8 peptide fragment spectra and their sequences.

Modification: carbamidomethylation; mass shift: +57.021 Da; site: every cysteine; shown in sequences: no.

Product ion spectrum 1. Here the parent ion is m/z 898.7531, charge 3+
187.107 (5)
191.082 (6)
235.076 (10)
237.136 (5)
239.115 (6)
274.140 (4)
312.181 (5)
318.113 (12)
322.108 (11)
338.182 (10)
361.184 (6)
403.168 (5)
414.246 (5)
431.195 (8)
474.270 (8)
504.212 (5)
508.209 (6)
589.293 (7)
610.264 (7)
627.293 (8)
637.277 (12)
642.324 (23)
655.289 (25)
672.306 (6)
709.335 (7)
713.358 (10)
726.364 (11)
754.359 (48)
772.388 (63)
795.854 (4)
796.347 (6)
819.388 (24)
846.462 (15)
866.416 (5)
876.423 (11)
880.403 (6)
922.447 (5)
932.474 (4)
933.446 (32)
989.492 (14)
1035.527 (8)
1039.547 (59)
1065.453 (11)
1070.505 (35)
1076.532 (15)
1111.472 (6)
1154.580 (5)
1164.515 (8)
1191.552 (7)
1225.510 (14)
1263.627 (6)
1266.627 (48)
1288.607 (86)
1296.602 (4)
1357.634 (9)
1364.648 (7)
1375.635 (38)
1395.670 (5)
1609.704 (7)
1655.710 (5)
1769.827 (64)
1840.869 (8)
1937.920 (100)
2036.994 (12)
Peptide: DTAHGGAVDTADNPFADPGLPPHEHR (prob. 0.90)
Annotated peaks: 312.181: y2 | 431.195: int(PFAD) | 610.264: b7 | 709.335: b8 | 726.364: y13-H2O²⁺ | 772.388: y6 | 876.423: y16-H2O²⁺ | 1039.547: y9 | 1111.472: b12 | 1154.580: y10 | 1225.510: b13 | 1655.710: b17 | 1769.827: y16

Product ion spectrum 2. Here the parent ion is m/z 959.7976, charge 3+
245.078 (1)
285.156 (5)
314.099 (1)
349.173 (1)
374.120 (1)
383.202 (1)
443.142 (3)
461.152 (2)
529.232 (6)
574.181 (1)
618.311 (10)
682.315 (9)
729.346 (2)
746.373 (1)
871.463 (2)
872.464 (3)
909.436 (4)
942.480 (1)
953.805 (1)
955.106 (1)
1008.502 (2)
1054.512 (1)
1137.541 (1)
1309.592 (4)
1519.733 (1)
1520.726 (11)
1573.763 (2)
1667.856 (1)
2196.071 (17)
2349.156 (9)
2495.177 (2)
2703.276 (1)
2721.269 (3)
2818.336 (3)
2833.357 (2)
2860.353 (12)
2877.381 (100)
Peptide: RPEPSDVRPATGYFYSPTVLDGCHR (prob. 0.90)
Annotated peaks: 383.202: b3 | 529.232: y4 | 682.315: b6 | 953.805: precursor-H2O³⁺ | 1054.512: y9 | 1573.763: b14 | 2196.071: y19 | 2349.156: b21 | 2495.177: y22 | 2703.276: b24 | 2721.269: y24 | 2877.381: precursor

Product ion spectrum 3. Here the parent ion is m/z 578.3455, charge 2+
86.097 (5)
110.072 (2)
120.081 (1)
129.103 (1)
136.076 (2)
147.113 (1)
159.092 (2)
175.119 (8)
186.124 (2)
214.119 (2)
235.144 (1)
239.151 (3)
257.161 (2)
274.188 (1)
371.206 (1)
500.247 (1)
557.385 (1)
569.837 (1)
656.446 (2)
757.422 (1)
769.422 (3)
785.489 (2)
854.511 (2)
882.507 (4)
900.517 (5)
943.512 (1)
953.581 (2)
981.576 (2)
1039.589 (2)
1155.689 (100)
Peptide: VRDEVLGIVR (prob. 0.99)
Annotated peaks: 86.097: imm. L/I | 175.119: y1 | 239.151: b2-NH3 | 257.161: y2-NH3 | 274.188: y2 | 371.206: b3 | 500.247: b4 | 569.837: precursor-NH3²⁺ | 656.446: y6 | 769.422: b7 | 785.489: y7 | 854.511: a8 | 882.507: b8 | 900.517: y8 | 953.581: a9 | 981.576: b9 | 1039.589: y9-NH3 | 1155.689: precursor

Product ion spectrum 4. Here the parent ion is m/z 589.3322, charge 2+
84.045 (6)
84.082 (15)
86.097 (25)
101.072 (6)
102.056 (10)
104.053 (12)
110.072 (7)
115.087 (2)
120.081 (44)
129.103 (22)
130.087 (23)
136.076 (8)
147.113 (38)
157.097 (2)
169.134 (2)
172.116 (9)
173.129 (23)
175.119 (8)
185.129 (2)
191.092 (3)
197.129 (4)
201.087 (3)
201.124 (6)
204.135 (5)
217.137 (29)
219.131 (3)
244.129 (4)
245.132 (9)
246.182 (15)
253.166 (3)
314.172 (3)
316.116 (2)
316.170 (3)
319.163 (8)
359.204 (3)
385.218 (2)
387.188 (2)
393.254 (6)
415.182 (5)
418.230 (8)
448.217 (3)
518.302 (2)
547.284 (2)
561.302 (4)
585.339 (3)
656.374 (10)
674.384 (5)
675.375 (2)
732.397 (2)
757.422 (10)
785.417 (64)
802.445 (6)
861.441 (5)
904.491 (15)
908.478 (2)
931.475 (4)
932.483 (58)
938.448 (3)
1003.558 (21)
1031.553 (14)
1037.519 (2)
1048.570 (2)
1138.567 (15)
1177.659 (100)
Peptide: LRDSLAEFVK (prob. 0.99)
Annotated peaks: 84.045: imm. E-H2O | 84.082: imm. K-NH3 | 86.097: imm. L/I | 102.056: imm. E | 120.081: imm. F | 129.103: y1-H2O | 130.087: y1-NH3 | 147.113: y1 | 173.129: int(SL-CO) | 185.129: int(LA) | 201.087: int(AE) | 201.124: int(SL) | 246.182: y2 | 253.166: b2-NH3 | 314.172: int(LAE) | 385.218: b3 | 387.188: int(DSLA) | 393.254: y3 | 585.339: b5 | 656.374: b6 | 757.422: a7 | 785.417: b7 | 904.491: a8 | 908.478: y8 | 932.483: b8 | 1003.558: a9 | 1031.553: b9 | 1177.659: precursor

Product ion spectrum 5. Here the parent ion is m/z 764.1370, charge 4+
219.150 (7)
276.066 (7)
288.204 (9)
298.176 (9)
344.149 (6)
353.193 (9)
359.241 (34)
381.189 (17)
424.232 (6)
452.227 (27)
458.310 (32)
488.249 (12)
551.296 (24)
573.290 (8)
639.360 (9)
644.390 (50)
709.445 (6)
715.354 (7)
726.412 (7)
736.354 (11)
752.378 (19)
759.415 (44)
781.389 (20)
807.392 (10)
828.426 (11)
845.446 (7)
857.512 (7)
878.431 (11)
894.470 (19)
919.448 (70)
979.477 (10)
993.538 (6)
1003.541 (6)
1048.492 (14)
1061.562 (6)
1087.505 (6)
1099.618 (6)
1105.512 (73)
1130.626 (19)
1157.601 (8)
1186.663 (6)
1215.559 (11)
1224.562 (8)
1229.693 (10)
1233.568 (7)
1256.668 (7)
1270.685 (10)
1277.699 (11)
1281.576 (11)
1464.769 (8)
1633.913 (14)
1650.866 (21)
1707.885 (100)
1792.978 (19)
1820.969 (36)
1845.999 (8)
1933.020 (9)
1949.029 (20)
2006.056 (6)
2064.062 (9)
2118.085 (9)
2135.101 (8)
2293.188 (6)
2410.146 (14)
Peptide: TAAHAVTELVQRPFEGLQGECDWVALR (prob. 0.99)
Annotated peaks: 276.066: int(CD) | 288.204: y2 | 353.193: a4 | 359.241: y3 | 381.189: b4 | 424.232: a5 | 452.227: b5 | 458.310: y4 | 551.296: b6 | 639.360: b12²⁺ | 644.390: y5 | 759.415: y6 | 781.389: b8 | 845.446: b16-H2O²⁺ | 894.470: b9 | 919.448: y7 | 993.538: b10 | 1048.492: y8 | 1087.505: y9-H2O | 1105.512: y9 | 1215.559: y10-H2O | 1233.568: y10 | 1277.699: b12 | 1650.866: b15 | 1707.885: b16 | 1792.978: a17 | 1820.969: b17 | 1949.029: b18 | 2006.056: b19 | 2118.085: b20-NH3 | 2135.101: b20 | 2410.146: b22

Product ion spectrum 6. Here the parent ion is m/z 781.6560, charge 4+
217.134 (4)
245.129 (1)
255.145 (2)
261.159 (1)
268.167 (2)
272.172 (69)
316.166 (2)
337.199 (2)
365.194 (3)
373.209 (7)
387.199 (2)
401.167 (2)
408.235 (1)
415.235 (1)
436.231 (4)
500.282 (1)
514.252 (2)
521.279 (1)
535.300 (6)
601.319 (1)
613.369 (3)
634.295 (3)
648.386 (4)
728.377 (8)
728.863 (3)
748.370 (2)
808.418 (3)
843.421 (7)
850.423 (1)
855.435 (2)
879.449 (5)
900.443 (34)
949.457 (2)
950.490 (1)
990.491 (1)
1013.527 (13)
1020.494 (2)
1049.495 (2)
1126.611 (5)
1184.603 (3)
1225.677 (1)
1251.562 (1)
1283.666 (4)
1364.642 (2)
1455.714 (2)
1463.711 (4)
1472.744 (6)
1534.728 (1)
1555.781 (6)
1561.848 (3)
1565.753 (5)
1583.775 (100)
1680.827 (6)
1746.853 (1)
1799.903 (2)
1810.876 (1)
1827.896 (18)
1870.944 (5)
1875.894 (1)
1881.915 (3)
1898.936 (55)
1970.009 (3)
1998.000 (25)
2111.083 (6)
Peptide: GLGHAVLCAAPHVGDQPFAVLLGDDLIDPR (prob. 0.99)
Annotated peaks: 217.134: int(PF-CO) | 245.129: int(PF) | 255.145: y2-NH3 | 272.172: y2 | 316.166: int(PFA) | 337.199: a4 | 365.194: b4 | 387.199: y3 | 401.167: int(LGDD) | 408.235: a5 | 415.235: int(PFAV) | 436.231: b5 | 500.282: y4 | 535.300: b6 | 613.369: y5 | 634.295: int(PHVGDQ) | 648.386: b7 | 808.418: b8 | 843.421: y7 | 879.449: b9 | 900.443: y8 | 950.490: b10 | 990.491: b20-H2O²⁺ | 1013.527: y9 | 1126.611: y10 | 1184.603: b12 | 1225.677: y11 | 1283.666: b13 | 1455.714: b15 | 1555.781: a16 | 1565.753: b16-H2O | 1583.775: b16 | 1680.827: b17 | 1799.903: a18 | 1810.876: b18-NH3 | 1827.896: b18 | 1870.944: a19 | 1881.915: b19-NH3 | 1898.936: b19 | 1970.009: a20 | 1998.000: b20 | 2111.083: b21

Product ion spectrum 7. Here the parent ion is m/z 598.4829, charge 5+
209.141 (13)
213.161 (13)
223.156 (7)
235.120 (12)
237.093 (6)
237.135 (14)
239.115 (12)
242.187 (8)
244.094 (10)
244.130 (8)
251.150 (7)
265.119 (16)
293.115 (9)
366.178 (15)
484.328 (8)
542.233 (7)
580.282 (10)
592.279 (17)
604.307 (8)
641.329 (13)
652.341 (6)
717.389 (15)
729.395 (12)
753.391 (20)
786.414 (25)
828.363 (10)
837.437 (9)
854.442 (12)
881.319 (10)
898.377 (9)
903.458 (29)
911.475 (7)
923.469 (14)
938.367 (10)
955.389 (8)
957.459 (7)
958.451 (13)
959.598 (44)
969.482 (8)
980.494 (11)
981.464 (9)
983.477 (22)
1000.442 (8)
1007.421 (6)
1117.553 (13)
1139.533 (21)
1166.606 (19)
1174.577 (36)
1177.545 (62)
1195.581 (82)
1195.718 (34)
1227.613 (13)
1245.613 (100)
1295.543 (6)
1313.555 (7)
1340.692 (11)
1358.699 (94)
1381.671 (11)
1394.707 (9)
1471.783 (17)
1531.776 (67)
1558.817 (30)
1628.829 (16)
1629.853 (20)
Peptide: ADQESTVDHGTSMASIIAGHGHGPGNSAGVK (prob. 0.90)
Annotated peaks: 729.395: y8 | 786.414: y9 | 923.469: y10 | 980.494: y11 | 1117.553: y12 | 1174.577: y13 | 1227.613: y14-H2O | 1245.613: y14 | 1340.692: y15-H2O | 1358.699: y15 | 1471.783: y16 | 1558.817: y17 | 1629.853: y18

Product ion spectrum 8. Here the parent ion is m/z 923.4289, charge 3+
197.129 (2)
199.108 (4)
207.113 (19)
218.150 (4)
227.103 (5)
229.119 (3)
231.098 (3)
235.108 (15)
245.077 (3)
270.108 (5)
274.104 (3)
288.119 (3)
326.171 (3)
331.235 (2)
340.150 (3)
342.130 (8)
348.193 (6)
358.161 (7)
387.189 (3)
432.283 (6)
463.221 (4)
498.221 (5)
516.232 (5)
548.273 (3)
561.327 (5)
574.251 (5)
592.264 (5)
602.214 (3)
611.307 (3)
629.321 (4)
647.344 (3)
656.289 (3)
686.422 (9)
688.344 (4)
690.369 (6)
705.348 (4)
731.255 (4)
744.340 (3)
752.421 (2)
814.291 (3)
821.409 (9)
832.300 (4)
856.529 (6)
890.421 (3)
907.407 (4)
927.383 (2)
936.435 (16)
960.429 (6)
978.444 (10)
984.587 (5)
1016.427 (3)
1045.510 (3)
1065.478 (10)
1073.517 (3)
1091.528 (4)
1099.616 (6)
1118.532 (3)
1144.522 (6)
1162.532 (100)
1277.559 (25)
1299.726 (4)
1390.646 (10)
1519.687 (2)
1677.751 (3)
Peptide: SFLDELSDALGTELDPEDMEETLAK (prob. 0.99)
Annotated peaks: 199.108: int(PE-CO) | 207.113: a2 | 218.150: y2 | 227.103: int(PE) | 229.119: int(LD) | 231.098: int(TE) | 235.108: b2 | 245.077: int(DE) | 270.108: int(GTE-H2O) | 274.104: int(SDA) | 288.119: int(GTE) | 326.171: int(LDP) | 331.235: y3 | 340.150: int(LDE-H2O) | 342.130: int(DPE) | 348.193: b3 | 358.161: int(LDE) | 387.189: int(LSDA) | 432.283: y4 | 463.221: b4 | 561.327: y5 | 574.251: b5-H2O | 592.264: b5 | 602.214: int(PEDME) | 690.369: y6 | 705.348: b6 | 731.255: int(PEDMEE) | 821.409: y7 | 907.407: b8 | 936.435: y8 | 960.429: b9-H2O | 978.444: b9 | 1065.478: y9 | 1073.517: b10-H2O | 1091.528: b10 | 1144.522: y10-H2O | 1162.532: y10 | 1277.559: y11 | 1390.646: y12 | 1519.687: y13 | 1677.751: y15

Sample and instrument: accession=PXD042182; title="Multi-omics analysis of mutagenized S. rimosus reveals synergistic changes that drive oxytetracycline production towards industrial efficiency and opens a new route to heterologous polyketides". The sample originates from Streptomyces rimosus subsp. rimosus. Protease used: trypsin. Instrument used: Q Exactive HF. Multiply charged fragments may be listed at their singly charged m/z, since the data were charge-deconvoluted.